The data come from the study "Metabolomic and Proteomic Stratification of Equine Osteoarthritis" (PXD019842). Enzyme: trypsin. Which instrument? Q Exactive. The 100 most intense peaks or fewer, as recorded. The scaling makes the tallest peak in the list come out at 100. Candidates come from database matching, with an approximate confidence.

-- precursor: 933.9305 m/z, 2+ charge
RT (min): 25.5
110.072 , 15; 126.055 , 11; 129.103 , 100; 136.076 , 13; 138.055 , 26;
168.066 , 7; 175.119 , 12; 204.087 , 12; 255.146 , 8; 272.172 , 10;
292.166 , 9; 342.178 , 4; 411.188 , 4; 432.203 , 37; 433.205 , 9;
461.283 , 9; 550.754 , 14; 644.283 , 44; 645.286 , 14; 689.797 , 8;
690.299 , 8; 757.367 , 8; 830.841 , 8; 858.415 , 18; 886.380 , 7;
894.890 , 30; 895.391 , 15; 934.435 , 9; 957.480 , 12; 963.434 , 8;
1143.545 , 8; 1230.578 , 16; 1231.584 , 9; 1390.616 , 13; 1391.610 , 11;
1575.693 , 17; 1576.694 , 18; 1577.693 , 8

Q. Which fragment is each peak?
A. y1 +R at 175.12, y2 +P at 272.17, y3 +C[Carbamidomethyl] at 432.20, y5 +PD at 644.28, y6 +L at 757.37, y7 +T at 858.42, y8 +V at 957.48, y10 +GE at 1143.55, y11 +S at 1230.58, y12 +C[Carbamidomethyl] at 1390.62, y14 +GQ at 1575.69, b2 +YK at 292.17, y2-NH3 at 255.15, immonium Y at 136.08, y3 13C at 433.21, y5 13C at 645.29, y11 13C at 1231.58, y12 13C at 1391.61, y14 13C at 1576.69, y14 13C2 at 1577.69

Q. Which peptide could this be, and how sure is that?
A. YKGQC[Carbamidomethyl]SGEVTLPDC[Carbamidomethyl]PR (0.99)

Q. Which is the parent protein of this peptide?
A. Afamin (AFM, F7B3I5), residues 73 to 88.